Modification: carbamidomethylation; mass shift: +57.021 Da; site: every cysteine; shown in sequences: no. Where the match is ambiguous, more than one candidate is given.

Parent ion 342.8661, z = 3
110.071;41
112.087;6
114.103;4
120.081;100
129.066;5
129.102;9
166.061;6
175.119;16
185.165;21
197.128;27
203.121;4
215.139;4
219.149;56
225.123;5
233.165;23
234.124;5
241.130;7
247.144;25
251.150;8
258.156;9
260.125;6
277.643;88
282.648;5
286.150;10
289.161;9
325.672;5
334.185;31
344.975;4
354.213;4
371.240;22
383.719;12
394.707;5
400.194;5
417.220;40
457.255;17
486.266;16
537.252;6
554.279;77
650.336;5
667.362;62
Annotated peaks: imm(H) (110.07); imm(R-NH3) (112.09); imm(F) (120.08); y1 (175.12); internal-FV-CO (219.15); a2 (233.17); internal-FV (247.14); internal-IH (251.15); y4^2 (277.64); y2 (289.16); y5-NH3^2 (325.67); y5^2 (334.19); y6^2 (383.72); y3-NH3 (400.19); y3 (417.22); y7^2 (457.26); y4-NH3 (537.25); y4 (554.28); y5-NH3 (650.34); y5 (667.36)
Likeliest peptide: LFVIHQNR (99%)
Mods: none
Formula: C47H75N15O11
Bonds covered: 7 of 7
From protein: Double-strand break repair protein MRE11 (MRE11, P49959)
Specificity: one end was not made by the enzyme
Order not shown by the fragments: none

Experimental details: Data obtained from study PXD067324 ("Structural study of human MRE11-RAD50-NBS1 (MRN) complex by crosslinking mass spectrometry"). Biological source: Homo sapiens. Crosslinking mass spectrometry of purified recombinant human MRE11-RAD50-NBS1 (MRN) complex bound to DNA in the presence of ATM, to support cryo-EM structural models of DNA end sensing. One crosslinked gel sample was injected twice with two stepped collision energy settings. Cleaved with trypsin. The peptides were measured on Orbitrap Exploris 480. Fragment peaks have been charge-reduced to 1+ wherever their charge could be determined.